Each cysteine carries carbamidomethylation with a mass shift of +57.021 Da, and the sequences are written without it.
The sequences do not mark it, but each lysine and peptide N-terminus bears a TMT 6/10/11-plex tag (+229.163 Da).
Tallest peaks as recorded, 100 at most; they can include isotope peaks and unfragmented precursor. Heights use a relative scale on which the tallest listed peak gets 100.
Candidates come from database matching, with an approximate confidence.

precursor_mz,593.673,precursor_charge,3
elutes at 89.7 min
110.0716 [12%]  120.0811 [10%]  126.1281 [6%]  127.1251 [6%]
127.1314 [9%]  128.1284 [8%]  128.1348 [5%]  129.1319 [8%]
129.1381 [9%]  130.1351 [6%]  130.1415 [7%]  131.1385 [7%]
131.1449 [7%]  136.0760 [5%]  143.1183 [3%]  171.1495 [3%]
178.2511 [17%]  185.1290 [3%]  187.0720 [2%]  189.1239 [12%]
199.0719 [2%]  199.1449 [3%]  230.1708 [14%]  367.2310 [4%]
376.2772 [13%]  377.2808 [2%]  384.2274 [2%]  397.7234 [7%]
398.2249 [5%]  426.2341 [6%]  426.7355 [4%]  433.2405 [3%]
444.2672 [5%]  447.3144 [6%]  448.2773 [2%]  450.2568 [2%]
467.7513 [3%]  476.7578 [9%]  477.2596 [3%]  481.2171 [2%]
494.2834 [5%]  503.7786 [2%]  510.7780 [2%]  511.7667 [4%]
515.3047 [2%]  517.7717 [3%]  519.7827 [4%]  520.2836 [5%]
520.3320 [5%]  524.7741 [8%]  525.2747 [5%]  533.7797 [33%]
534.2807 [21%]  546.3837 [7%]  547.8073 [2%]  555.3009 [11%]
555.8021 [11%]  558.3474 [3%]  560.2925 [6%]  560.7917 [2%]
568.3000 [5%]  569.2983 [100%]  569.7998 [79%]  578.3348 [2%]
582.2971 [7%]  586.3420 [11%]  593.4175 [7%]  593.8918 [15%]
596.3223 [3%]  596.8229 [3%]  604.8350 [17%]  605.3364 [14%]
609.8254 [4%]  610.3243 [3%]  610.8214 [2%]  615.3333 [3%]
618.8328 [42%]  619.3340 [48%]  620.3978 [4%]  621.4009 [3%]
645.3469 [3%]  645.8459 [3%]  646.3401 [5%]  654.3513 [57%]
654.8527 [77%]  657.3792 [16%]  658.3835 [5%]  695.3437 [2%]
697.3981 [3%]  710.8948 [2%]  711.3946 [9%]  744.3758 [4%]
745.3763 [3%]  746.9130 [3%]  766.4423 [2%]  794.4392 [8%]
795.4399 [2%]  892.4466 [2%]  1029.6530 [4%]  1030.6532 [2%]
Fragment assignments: 189.12 -> y2 +VA; 444.27 -> b2 +VD; 515.30 -> b3 +A; 586.34 -> b4 +A; 657.38 -> b5 +A; 794.44 -> b6 +H; 397.72 -> b6 2+; 426.23 -> b7 2+ +G; 476.76 -> b8 2+ +T; 533.78 -> b9 2+ +N; 569.30 -> b10 2+ +A; 618.83 -> b11 2+ +V; 654.35 -> b12 2+ +A; 710.89 -> b13 2+ +I; 467.75 -> b8-H2O 2+; 524.77 -> b9-H2O 2+; 560.29 -> b10-H2O 2+; 609.83 -> b11-H2O 2+; 645.35 -> b12-H2O 2+; 558.35 -> a4; 766.44 -> a6; 171.15 -> int VV-CO; 185.13 -> int AI; 187.07 -> int DA; 199.14 -> int VV; 110.07 -> immonium H; 230.17 -> tag ion; 126.13 -> reporter ion; 127.13 -> reporter ion; 127.13 -> reporter ion; 128.13 -> reporter ion; 128.13 -> reporter ion; 129.13 -> reporter ion; 129.14 -> reporter ion; 130.14 -> reporter ion; 130.14 -> reporter ion; 131.14 -> reporter ion; 131.14 -> reporter ion; 398.22 -> b6 2+ 13C; 426.74 -> b7 2+ 13C; 477.26 -> b8 2+ 13C; 525.27 -> b9-H2O 2+ 13C; 534.28 -> b9 2+ 13C; 560.79 -> b10-H2O 2+ 13C; 569.80 -> b10 2+ 13C; 610.32 -> b11-H2O 2+ 13C; 610.82 -> b11-H2O 2+ 13C2; 619.33 -> b11 2+ 13C; 645.85 -> b12-H2O 2+ 13C; 654.85 -> b12 2+ 13C; 658.38 -> b5 13C; 795.44 -> b6 13C
Best match: VDAAAHGTNAVAIAVVA
Posterior probability: 99%
Formula: C75[13C]4H132N21[15N]O24 | Bond coverage: 13 of 16 | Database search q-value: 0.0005 | Neutral mass: 1777.997 Da

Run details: Species of origin: Desulfitobacterium hafniense DCB-2. Sample conditions: strain: DCB-2; material: cells; extract: OFF-Gel peptide fraction; fraction: 04. Proteolysis was carried out with trypsin. MS instrument: Orbitrap Fusion Lumos | fragmentation: HCD.